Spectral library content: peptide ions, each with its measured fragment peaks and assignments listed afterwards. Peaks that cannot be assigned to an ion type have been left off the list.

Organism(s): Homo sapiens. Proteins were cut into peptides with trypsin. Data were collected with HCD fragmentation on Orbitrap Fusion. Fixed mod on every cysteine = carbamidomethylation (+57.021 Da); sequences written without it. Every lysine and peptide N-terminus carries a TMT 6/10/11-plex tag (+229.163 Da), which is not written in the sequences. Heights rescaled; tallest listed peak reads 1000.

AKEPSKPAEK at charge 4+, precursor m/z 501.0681
(230.170,832) = cleaved tag, (301.207,99) = b1+, (329.736,128) = b2++, (376.275,417) = y1+, (394.257,904) = b3++,
(443.621,275) = b6+++, (496.566,257) = p-H2O++++, (496.819,179) = p-H2O++++ isotope, (505.318,165) = y2+, (542.666,200) = b9+++,
(550.344,146) = y6-H2O++, (559.354,99) = y6++, (567.691,141) = y9+++, (568.024,222) = y9+++ isotope, (576.354,91) = y3+,
(607.880,954) = y7++, (664.930,119) = b6++, (673.409,1000) = y4+
Estimated probability: 0.99

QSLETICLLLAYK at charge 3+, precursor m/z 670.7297
(133.043,232) = C(cam) immonium, (136.076,104) = Y immonium, (185.128,27) = int. LA, (199.180,61) = int. LL-CO, (227.175,55) = int. LL,
(230.170,141) = cleaved tag, (246.127,59) = int. IC-CO, (274.121,68) = int. IC, (358.229,28) = b1+, (376.275,498) = y1+,
(387.206,62) = int. ICL, (445.261,36) = b2+, (539.339,1000) = y2+, (558.345,87) = b3+, (610.376,974) = y3+,
(687.387,329) = b4+, (723.461,709) = y4+, (770.425,224) = b5-H2O+, (788.436,467) = b5+, (836.545,192) = y5+,
(873.526,46) = a6+, (883.509,124) = b6-H2O+, (901.520,518) = b6+, (949.626,66) = y6+, (1033.555,52) = a7+,
(1061.549,525) = b7+, (1174.634,296) = b8+, (1287.719,68) = b9+
Estimated probability: 0.99

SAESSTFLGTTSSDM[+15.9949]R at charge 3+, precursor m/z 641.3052
(120.081,1000) = F immonium, (153.066,36) = y2-NH3++, (159.076,36) = int. GT, (175.119,82) = y1+, (230.170,114) = cleaved tag,
(258.156,250) = y2-CH4SO+, (317.202,36) = b1+, (322.154,182) = y2+, (388.239,53) = b2+, (426.679,37) = y8-H2O++,
(460.215,48) = y4-CH4SO+, (517.281,233) = b3+, (524.214,96) = y4+, (547.247,154) = y5-CH4SO+, (586.304,48) = b4-H2O+,
(604.314,197) = b4+, (611.245,249) = y5+, (648.294,141) = y6-CH4SO+, (673.335,226) = b5-H2O+, (691.346,274) = b5+,
(712.294,177) = y6+, (749.340,138) = y7-CH4SO+, (764.399,140) = a6+, (774.383,822) = b6-H2O+, (792.394,899) = b6+,
(806.364,754) = y8-CH4SO+, (813.341,130) = y7+, (852.352,208) = y8-H2O+, (870.362,566) = y8+, (911.468,138) = a7+,
(919.446,173) = y9-CH4SO+, (921.451,220) = b7-H2O+, (939.462,683) = b7+, (965.436,73) = y9-H2O+, (983.448,114) = y9+,
(1052.547,100) = b8+, (1109.569,68) = b9+
Estimated probability: 0.99

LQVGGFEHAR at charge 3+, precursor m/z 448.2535
(101.071,31) = Q immonium, (102.055,46) = E immonium, (110.071,221) = H immonium, (120.081,399) = F immonium, (158.092,22) = y1-NH3+,
(175.119,168) = y1+, (192.111,96) = y3++, (209.104,36) = int. HA, (230.170,118) = cleaved tag, (246.156,153) = y2+,
(247.627,63) = y4-H2O++, (249.098,34) = int. EH-H2O, (256.633,22) = y4++, (267.109,38) = int. EH, (315.259,73) = a1+,
(330.167,48) = y5++, (343.254,371) = b1+, (358.677,49) = y6++, (366.188,66) = y3-NH3+, (383.215,352) = y3+,
(387.188,45) = y7++, (443.318,86) = a2+, (471.313,1000) = b2+, (494.247,78) = y4-H2O+, (495.233,21) = y4-NH3+,
(512.258,322) = y4+, (542.387,49) = a3+, (570.382,95) = b3+, (610.377,20) = b4-NH3+, (627.403,118) = b4+,
(656.431,39) = a5+, (659.327,116) = y5+, (667.399,45) = b5-NH3+, (684.425,311) = b5+, (699.323,29) = y6-NH3+,
(716.349,231) = y6+, (755.360,29) = y7-H2O+, (756.346,47) = y7-NH3+, (773.370,479) = y7+, (803.499,48) = a6+,
(831.494,51) = b6+, (872.439,55) = y8+, (960.537,31) = b7+
Estimated probability: 0.99

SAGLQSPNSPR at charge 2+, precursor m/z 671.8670
(112.087,63) = R-NH3 immonium, (158.092,59) = y1-NH3+, (175.119,183) = y1+, (212.103,95) = int. PN, (230.170,644) = cleaved tag,
(255.145,506) = y2-NH3+, (272.171,322) = y2+, (289.207,113) = a1+, (299.135,177) = int. SPN, (317.202,391) = b1+,
(342.177,95) = y3-NH3+, (359.203,98) = y3+, (360.244,88) = a2+, (388.239,234) = b2+, (445.261,219) = b3+,
(530.349,116) = a4+, (553.274,167) = y5-NH3+, (558.345,311) = b4+, (570.298,280) = y5+, (640.306,76) = y6-NH3+,
(658.408,86) = a5+, (662.865,437) = p-H2O++, (663.362,500) = p-H2O++ isotope, (686.403,609) = b5+, (745.443,101) = a6+,
(755.424,109) = b6-H2O+, (773.436,1000) = b6+, (785.389,244) = y7+, (898.466,119) = y8+, (955.496,439) = y9+,
(984.533,298) = b8+, (1026.532,507) = y10+, (1043.567,156) = a9+, (1053.554,72) = b9-H2O+, (1071.565,387) = b9+
Estimated probability: 0.99

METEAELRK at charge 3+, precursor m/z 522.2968
(102.055,126) = E immonium, (230.170,953) = cleaved tag, (323.234,1000) = y3++, (361.209,116) = b1+, (376.275,550) = y1+,
(423.274,435) = y5++, (490.254,138) = b2+, (515.350,209) = y2-NH3+, (538.320,156) = y7++, (591.301,113) = b3+,
(602.839,141) = y8++, (628.435,189) = y3-NH3+, (692.351,98) = a4+, (720.341,445) = b4+, (757.475,85) = y4-NH3+,
(791.380,300) = b5+, (920.423,691) = b6+
Estimated probability: 0.99